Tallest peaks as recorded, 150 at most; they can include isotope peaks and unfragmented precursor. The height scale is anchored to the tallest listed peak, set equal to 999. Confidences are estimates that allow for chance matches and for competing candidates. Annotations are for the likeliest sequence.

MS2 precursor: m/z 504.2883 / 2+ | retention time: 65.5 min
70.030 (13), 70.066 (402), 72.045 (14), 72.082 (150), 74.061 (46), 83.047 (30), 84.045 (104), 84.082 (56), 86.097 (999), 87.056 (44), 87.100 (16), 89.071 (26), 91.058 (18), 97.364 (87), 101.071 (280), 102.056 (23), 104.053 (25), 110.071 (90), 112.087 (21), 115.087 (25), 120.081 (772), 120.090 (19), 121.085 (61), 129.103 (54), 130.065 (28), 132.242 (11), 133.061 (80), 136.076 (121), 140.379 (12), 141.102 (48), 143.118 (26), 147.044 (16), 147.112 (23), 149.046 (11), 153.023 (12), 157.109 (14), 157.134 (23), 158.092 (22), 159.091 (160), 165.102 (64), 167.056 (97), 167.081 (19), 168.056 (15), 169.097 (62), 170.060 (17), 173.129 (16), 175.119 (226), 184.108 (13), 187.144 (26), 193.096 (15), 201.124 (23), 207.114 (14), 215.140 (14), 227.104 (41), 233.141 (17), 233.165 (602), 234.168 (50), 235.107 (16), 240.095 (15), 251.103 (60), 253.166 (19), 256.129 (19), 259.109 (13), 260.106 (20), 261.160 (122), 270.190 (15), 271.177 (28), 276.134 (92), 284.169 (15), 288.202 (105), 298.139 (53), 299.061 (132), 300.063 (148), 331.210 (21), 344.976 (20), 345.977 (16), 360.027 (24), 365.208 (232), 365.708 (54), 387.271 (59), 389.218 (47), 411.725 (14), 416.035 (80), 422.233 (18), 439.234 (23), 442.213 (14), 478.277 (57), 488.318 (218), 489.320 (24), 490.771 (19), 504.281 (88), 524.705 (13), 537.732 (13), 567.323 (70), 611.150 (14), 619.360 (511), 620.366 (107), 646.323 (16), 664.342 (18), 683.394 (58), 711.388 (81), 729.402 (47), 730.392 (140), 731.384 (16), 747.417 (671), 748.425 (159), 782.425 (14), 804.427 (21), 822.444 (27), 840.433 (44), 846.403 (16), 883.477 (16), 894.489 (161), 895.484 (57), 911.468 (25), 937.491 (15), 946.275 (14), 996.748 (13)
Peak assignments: 175.119 y1, 288.202 y2, 387.271 y3, 488.318 y4, 619.360 y5, 747.417 y6, 894.489 y7, 261.160 b2, 389.218 b3, 157.109 y1-H2O, 158.092 y1-NH3, 270.190 y2-H2O, 271.177 y2-NH3, 729.402 y6-H2O, 730.392 y6-NH3, 365.208 y6-H2O²⁺, 439.234 y7-NH3²⁺, 233.165 a2, 173.129 internal-TV-CO, 201.124 internal-TV, 260.106 internal-QM, 276.134 internal-FQ, 72.082 immonium V, 74.061 immonium T, 84.045 immonium Q-NH3, 86.097 immonium L/I, 101.071 immonium Q, 104.053 immonium M, 112.087 immonium R-NH3, 120.081 immonium F, 87.100 immonium L/I 13C, 121.085 immonium F 13C, 234.168 a2 13C, 365.708 y6-H2O²⁺ 13C, 489.320 y4 13C, 620.366 y5 13C, 748.425 y6 13C
Possible sequences:
#1 LFQMTVLR (confidence 99%)
Modified residues: none | Monoisotopic mass: 1006.5634 Da | Mass error: -1.3 ppm | Explained intensity: 65% | Source protein: Penicillin amidase (Pden_4002, A1B974) | Species: Paracoccus denitrificans | Precursor neutral mass: 1006.562 Da | Residues whose order the peaks leave open: none

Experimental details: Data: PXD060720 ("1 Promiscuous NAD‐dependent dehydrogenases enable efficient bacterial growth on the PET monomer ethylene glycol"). Species sampled: Paracoccus denitrificans SD1. Experimental condition: material: cells. Digestion was done with trypsin. The instrument was Orbitrap Exploris 480, and the fragmentation method was HCD.